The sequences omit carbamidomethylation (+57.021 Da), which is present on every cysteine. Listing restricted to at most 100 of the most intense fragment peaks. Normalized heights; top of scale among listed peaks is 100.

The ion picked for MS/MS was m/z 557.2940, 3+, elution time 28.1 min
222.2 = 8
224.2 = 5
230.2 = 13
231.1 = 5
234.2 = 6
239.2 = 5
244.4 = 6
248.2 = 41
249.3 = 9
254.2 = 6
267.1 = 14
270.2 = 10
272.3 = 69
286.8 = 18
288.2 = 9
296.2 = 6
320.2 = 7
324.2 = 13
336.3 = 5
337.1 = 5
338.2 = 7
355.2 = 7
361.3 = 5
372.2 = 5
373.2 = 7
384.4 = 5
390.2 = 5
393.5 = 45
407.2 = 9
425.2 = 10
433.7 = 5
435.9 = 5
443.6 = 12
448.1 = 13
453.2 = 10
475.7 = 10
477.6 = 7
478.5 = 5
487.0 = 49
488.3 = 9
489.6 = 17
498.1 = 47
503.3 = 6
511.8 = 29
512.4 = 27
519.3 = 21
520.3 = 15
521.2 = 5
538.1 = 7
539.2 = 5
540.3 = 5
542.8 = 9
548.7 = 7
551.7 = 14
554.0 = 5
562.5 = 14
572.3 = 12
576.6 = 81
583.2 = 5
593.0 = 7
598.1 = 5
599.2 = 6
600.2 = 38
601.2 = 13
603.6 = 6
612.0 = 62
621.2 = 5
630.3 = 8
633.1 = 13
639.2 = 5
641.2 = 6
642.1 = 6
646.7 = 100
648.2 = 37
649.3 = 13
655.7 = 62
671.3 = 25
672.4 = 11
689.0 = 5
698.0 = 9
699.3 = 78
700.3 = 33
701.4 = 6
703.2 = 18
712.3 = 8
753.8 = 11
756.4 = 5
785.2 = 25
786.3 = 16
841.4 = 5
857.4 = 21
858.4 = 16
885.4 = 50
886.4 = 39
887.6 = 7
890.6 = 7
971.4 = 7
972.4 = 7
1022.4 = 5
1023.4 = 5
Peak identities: 248.2 y2 | 361.3 y3 | 372.2 b3 | 393.5 y7(2+) | 443.6 b7(2+) | 448.1 y4 | 487.0 b4 | 511.8 b8(2+) | 519.3 y5 | 576.6 b9(2+) | 600.2 b5 | 601.2 b5 isotope | 612.0 b10(2+) | 648.2 y6 | 649.3 y6 isotope | 655.7 b11(2+) | 671.3 a6 | 699.3 b6 | 700.3 b6 isotope | 712.3 b12(2+) | 785.2 y7 or y13(2+) | 885.4 b7 | 971.4 y8 | 1022.4 b8
Possible peptides:
1. TNRDIVWHEASITK (99%)
PTMs: none
Calculated monoisotopic mass: 1668.8584 Da
Precursor mass error: +1.1 ppm
Taxon: Bacillus subtilis
Residues the ladder does not order: T1-R3, T13-K14

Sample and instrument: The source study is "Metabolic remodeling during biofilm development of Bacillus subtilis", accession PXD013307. The sample analysed here came from Bacillus subtilis subsp. subtilis NCIB 3610 = ATCC 6051 = DSM 10. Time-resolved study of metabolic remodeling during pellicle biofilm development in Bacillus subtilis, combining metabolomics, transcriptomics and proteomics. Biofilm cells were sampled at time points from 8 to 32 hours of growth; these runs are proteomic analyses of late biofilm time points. Conditions of this sample: strain: NCIB 3610; material: pellicle biofilm cells; time: 28 h. Proteolytic enzyme: trypsin. The spectra were recorded with HCD fragmentation. Expect fragment mass errors of up to 0.5 m/z.